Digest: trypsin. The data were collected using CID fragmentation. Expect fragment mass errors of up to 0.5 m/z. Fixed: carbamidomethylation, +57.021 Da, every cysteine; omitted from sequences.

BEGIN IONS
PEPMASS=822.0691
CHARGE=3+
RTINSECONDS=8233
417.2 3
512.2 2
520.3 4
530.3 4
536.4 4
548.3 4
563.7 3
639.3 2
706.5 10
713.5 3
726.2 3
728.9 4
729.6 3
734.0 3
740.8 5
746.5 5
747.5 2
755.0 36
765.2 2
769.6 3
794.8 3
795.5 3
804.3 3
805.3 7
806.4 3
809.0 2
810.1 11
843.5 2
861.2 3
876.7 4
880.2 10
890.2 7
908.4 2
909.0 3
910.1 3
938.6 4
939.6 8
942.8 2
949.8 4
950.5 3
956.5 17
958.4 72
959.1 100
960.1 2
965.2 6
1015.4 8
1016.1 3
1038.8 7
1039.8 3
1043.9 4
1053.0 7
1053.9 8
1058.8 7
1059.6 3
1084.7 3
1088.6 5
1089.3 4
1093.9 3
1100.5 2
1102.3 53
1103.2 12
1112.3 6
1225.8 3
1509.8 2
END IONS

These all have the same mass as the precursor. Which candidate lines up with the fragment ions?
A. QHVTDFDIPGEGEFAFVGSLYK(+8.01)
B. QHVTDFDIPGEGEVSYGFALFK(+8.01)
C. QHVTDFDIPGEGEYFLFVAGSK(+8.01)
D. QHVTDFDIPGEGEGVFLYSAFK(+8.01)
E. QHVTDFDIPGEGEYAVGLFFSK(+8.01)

Choose E, QHVTDFDIPGEGEYAVGLFFSK(+8.01).

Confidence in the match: confident, 99%
Interpreted peaks:
755.0 → y14++
956.5 → b8+
880.2 → b16++
706.5 → y6+ or y13++
1112.3 → b20++
965.2 → b18++
536.4 → y4+
876.7 → y8+
713.5 → b13++
1225.8 → y11+
843.5 → b7+
942.8 → y17++